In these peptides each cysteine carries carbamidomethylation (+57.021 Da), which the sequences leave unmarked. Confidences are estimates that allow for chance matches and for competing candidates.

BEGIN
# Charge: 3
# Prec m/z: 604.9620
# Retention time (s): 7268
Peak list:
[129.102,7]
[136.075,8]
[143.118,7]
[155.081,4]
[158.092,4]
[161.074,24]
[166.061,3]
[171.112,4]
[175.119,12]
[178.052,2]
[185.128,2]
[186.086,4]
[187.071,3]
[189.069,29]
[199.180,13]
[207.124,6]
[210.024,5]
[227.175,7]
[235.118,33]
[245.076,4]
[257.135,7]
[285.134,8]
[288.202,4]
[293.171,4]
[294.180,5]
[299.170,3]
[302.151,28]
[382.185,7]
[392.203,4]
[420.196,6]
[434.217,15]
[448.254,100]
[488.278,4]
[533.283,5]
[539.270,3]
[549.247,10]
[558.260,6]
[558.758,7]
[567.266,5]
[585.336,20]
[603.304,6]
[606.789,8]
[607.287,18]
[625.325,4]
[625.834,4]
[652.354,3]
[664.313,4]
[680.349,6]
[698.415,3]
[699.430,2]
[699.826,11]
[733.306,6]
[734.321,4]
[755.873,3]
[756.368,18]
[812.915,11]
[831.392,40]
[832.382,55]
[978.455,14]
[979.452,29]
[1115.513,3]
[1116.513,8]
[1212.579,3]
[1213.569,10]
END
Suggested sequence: GMLLANPHFPWN[Deamidated]GAMR, confident, 99%
PTMs: deamidation on N12; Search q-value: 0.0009; Precursor neutral mass: 1811.864 Da
Marked peaks:
175.119: y1 +R
434.217: y4 +GAM
549.247: y5 +N[Deamidated]
832.382: y7 +PW
979.452: y8 +F
1116.513: y9 +H
558.758: y9²⁺
1213.569: y10 +P
607.287: y10²⁺
664.313: y11²⁺ +N
699.826: y12²⁺ +A
756.368: y13²⁺ +L
812.915: y14²⁺ +L
189.069: b2 +GM
302.151: b3 +L
158.092: y1-NH3
680.349: b7-NH3
161.074: a2
185.128: internal LA
186.086: internal AN
199.180: internal LL-CO
207.124: internal PH-CO
227.175: internal LL
235.118: internal PH
285.134: internal HF

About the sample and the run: Derived from Pseudomonas aeruginosa PAO1. Sample details: strain: PAO1; material: cell lysate; medium: iron-starvation medium. The digestion used trypsin. The measurements were made on Q Exactive.